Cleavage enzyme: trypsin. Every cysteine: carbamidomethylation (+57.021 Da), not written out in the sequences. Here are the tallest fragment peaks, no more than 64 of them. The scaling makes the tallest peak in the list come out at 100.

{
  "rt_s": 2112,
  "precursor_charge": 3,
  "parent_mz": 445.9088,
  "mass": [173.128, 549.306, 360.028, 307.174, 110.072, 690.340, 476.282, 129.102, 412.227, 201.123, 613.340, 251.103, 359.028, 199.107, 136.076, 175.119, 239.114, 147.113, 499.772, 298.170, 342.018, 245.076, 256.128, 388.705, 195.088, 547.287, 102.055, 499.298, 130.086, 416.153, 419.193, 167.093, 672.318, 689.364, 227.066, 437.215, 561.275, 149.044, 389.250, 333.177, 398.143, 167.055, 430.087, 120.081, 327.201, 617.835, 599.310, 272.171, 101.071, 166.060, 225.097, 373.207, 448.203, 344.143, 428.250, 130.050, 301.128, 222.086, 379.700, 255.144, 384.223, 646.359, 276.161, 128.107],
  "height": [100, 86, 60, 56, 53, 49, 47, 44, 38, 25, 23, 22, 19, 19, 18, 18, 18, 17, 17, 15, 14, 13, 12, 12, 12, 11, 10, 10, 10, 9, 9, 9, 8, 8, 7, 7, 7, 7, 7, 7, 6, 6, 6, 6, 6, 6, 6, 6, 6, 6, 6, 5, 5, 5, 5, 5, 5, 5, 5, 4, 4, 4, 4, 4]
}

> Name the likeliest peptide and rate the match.
THVVREDLNPR
Confidence: 0.99

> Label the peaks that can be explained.
549.31 y9^2+ | 110.07 Imm-H | 412.23 y10^3+ | 175.12 y1 | 239.11 b2 | 499.77 y8^2+ | 102.06 Imm-E | 499.30 y4 | 617.84 y10^2+ | 272.17 y2 | 255.14 y2-NH3